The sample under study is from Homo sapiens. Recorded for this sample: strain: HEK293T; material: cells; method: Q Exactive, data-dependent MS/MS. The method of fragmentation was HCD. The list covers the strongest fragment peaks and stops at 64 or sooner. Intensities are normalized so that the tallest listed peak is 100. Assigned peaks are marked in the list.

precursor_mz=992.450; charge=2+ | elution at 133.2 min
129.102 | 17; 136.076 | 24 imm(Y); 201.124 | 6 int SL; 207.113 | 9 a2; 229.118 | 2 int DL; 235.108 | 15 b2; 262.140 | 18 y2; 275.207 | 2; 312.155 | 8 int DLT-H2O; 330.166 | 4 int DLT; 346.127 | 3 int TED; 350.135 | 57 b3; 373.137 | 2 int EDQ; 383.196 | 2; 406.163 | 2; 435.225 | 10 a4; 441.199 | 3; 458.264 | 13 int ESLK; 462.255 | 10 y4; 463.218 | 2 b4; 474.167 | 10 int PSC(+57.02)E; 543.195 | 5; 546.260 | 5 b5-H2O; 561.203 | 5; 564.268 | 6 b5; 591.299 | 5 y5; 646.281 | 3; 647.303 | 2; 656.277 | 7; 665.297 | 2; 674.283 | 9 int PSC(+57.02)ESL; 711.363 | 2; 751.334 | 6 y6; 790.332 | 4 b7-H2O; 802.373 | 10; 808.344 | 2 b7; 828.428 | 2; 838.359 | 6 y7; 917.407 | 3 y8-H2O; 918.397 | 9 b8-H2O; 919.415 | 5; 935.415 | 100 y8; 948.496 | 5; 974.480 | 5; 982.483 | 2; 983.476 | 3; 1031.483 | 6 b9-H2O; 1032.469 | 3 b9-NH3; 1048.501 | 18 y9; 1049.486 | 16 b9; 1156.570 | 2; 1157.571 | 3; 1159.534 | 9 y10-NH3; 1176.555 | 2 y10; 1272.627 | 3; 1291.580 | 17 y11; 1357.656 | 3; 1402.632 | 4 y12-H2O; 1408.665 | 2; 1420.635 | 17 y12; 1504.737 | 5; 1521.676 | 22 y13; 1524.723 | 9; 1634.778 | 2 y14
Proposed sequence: YADLTEDQLPSC(+57.02)ESLKD
Confidence: 99%
Modifications: carbamidomethylation on C12; Theoretical neutral mass: 1982.8779 Da; Share of listed intensity explained: 81%; Protein match: Phosphoglycerate mutase 1 (PGAM1, P18669); Location: 142-158; Precursor neutral mass: 1982.885 Da